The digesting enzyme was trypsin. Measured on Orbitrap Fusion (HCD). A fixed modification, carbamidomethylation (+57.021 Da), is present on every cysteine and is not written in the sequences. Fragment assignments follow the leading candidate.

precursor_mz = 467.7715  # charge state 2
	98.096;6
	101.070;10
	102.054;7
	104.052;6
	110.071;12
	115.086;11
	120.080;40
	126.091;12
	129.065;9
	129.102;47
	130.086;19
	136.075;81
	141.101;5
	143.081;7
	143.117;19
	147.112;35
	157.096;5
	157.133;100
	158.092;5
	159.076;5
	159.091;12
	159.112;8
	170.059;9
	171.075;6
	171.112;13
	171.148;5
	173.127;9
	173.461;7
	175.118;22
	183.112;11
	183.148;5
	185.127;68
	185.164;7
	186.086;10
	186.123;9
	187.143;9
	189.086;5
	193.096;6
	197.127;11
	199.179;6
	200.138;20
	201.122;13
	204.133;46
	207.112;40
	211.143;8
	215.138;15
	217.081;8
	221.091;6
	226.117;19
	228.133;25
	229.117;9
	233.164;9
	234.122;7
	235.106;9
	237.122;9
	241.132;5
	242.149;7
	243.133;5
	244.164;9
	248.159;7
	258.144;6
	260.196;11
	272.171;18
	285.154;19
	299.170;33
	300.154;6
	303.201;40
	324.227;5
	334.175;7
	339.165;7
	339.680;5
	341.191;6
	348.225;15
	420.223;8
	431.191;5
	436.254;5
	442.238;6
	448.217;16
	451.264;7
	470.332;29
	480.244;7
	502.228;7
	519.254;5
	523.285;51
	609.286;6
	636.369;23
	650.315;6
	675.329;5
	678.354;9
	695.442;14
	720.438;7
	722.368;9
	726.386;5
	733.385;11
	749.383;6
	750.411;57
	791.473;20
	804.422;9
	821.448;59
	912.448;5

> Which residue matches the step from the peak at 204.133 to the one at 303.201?
Spacing 99.068 -> valine (V), residue mass 99.068.

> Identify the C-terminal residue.
Lysine (K).

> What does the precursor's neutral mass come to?
With 1.00728 as the proton mass, (m/z − 1.00728) × 2 = 933.528 Da.

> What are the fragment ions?
157.133: a2 | 136.075: imm(Y) | 185.127: b2 | 821.448: y8 | 750.411: y7 | 523.285: y5 | 129.102: y1-H2O | 204.133: y2 | 303.201: y3 | 147.112: y1 | 299.170: b3 | 228.133: NL internal | 636.369: y6 | 200.138: NL-CO internal | 130.086: y1-NH3 | 285.154: NLG internal | 143.117: LG-CO internal | 448.217: NLGY internal | 171.112: LG internal | 733.385: y7-NH3 | 186.086: AN internal | 186.123: y2-H2O | 804.422: y8-NH3 | 334.175: LGY internal | 451.264: b5-H2O | 193.096: GY-CO internal | 221.091: GY internal | 157.096: VG internal | 158.092: AN-CO internal

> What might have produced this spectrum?
IANLGYVGK
Certainty: high, 99%

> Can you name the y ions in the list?
y1, y2, y3, y5, y6, y7 and y8.

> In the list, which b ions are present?
b2 and b3.

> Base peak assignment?
m/z 157.133 is assigned as a2, that is, the first 2 residues (IA), charge 1+, minus CO.